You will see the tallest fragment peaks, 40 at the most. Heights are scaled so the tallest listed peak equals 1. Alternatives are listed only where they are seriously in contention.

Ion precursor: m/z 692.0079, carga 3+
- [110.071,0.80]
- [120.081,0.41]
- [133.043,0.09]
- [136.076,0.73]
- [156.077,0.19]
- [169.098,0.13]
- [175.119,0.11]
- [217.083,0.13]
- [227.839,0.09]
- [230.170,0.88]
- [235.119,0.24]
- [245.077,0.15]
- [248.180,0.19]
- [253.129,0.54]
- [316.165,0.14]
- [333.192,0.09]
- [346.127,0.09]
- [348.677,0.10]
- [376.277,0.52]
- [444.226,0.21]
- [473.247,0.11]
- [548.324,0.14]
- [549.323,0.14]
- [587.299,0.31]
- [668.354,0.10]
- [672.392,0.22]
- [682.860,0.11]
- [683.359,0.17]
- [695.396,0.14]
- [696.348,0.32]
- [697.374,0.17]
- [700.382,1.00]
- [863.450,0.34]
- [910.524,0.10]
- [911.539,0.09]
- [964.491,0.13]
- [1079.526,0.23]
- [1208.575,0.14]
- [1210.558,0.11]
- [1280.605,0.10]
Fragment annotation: 110.071 (imm. H); 120.081 (imm. F); 136.076 (imm. Y); 156.077 (y1+); 169.098 (internal-PA); 217.083 (internal-TD); 230.170 (whole tag); 235.119 (y2-H2O+); 245.077 (internal-DE); 253.129 (y2+); 316.165 (internal-PAF); 346.127 (internal-TDE); 348.677 (y6++); 444.226 (internal-PAFQ); 473.247 (b2+); 587.299 (b4+); 672.392 (a5+); 683.359 (b5-NH3+); 696.348 (y6+); 700.382 (b5+); 863.450 (b6+); 964.491 (b7+); 1079.526 (b8+); 1208.575 (b9+)
Peptide call: (tmt)-QDGGLYTDEAVPAFQPH
Confidence: confident
Alternative assignments: none close
Formula: C90[13C]4H137N22[15N]O30
Precursor error: +0.6 ppm
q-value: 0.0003
Species: Homo sapiens
Peptide ends: one end was not made by the enzyme

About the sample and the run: Derived from Homo sapiens. Recorded for this sample: material: vitreous humor. Proteins were proteolysed with trypsin. Spectra from Orbitrap Exploris 480, fragmentation method HCD.